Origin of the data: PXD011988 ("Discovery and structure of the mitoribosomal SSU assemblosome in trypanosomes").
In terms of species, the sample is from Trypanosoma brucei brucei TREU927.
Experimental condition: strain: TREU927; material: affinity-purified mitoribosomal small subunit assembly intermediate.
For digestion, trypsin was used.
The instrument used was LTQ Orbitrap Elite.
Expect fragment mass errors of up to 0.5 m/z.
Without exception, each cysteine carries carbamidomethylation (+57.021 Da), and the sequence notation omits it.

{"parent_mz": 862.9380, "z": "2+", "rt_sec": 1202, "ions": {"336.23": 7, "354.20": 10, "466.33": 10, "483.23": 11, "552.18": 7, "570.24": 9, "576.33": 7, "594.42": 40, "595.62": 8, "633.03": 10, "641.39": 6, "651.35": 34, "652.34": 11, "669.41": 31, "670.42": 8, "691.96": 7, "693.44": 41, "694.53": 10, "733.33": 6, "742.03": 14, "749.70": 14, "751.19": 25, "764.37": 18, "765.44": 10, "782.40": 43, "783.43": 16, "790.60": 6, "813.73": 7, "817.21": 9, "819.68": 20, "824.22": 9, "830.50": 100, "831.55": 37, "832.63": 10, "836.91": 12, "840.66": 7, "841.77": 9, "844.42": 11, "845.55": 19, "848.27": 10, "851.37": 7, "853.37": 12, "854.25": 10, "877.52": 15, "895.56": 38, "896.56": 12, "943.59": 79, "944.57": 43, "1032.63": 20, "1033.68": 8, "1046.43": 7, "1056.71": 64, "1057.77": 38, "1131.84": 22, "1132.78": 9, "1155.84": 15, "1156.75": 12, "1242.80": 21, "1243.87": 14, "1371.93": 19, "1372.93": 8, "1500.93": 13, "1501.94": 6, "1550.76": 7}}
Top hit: SHEESVILHVQQYR (0.99)
Modifications: none | Molecular formula: C75H117N23O24 | Calculated monoisotopic mass: 1723.8642 Da | Precursor error: -1.6 ppm | Intensity explained: 81% | From protein: Uncharacterized protein (Tb10.70.3940, Q38BP8) | Protein positions: 1600-1613 | Order not fixed by the main ion series: Q12-Y13
Ion assignments: 336.23 b3-H2O | 354.20 b3 | 466.33 y3 | 483.23 b4 | 552.18 b5-H2O | 570.24 b5 | 576.33 y4-H2O | 594.42 y4 | 641.39 a6 | 651.35 b6-H2O | 652.34 b6-H2O M+1 | 669.41 b6 | 670.42 b6 M+1 | 693.44 y5 | 694.53 y5 M+1 | 742.03 y12-H2O²⁺ | 751.19 y12²⁺ | 764.37 b7-H2O | 765.44 b7-H2O M+1 | 782.40 b7 | 783.43 b7 M+1 | 819.68 y13²⁺ | 830.50 y6 | 831.55 y6 M+1 | 877.52 b8-H2O | 895.56 b8 | 896.56 b8 M+1 | 943.59 y7 | 944.57 y7 M+1 | 1032.63 b9 | 1033.68 b9 M+1 | 1056.71 y8 | 1057.77 y8 M+1 | 1155.84 y9 | 1156.75 y9 M+1 | 1242.80 y10 | 1243.87 y10 M+1 | 1371.93 y11 | 1372.93 y11 M+1 | 1500.93 y12 | 1501.94 y12 M+1 | 1550.76 b13